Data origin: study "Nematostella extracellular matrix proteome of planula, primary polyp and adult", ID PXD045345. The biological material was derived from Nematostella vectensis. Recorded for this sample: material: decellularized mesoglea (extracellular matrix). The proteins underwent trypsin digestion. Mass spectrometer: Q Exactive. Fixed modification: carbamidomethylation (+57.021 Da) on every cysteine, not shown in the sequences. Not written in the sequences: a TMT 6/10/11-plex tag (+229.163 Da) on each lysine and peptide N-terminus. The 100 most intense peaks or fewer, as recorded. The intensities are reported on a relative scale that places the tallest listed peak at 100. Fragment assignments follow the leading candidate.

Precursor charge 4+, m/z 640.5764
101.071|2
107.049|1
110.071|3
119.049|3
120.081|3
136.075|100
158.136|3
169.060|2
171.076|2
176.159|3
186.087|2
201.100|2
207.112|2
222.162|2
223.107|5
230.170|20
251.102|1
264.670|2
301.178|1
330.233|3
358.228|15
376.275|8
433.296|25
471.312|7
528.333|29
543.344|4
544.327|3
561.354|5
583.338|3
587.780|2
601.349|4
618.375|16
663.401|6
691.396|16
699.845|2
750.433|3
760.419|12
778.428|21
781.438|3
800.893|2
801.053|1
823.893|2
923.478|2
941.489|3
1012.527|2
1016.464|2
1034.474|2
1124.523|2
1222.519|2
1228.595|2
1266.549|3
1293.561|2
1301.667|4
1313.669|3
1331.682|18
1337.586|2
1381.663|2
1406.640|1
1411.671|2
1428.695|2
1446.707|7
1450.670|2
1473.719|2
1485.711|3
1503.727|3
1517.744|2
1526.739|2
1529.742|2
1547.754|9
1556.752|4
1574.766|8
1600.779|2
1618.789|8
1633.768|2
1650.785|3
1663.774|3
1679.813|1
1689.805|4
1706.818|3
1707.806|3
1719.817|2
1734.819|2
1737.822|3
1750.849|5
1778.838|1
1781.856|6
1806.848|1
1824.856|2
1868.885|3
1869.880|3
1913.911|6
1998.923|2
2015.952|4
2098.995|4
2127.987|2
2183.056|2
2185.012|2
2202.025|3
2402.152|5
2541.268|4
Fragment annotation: imm(Q) = 101.071, imm(Y) = 136.075, int GQ = 186.087, int YS-CO = 223.107, whole tag = 230.170, int YS = 251.102, y4-NH3++ = 301.178, a1 = 330.233, b1 = 358.228, y1 = 376.275, y2 = 433.296, b2 = 471.312, b3 = 528.333, y3-H2O = 543.344, y3-NH3 = 544.327, y3 = 561.354, y4-NH3 = 601.349, y4 = 618.375, a4 = 663.401, b4 = 691.396, a5 = 750.433, b5-H2O = 760.419, b5 = 778.428, y5 = 781.438, y14-H2O++ = 800.893, b6-H2O = 923.478, b6 = 941.489, b7 = 1012.527, b9 = 1266.549, b10 = 1337.586, y12-H2O = 1428.695, y12 = 1446.707, b11 = 1450.670, y13-H2O = 1529.742, y13 = 1547.754, y14-H2O = 1600.779, y14 = 1618.789, b13-NH3 = 1633.768, b13 = 1650.785, b14-H2O = 1689.805, a15 = 1750.849, b15 = 1778.838, y15 = 1781.856, y16 = 1868.885, y16 isotope = 1869.880, b17 = 1998.923, y19-NH3 = 2185.012
Call: QLGYSYATDALLSGAYGQGK with a calcium ion in place of two protons (+37.947 Da) (unlocalised) (0.90)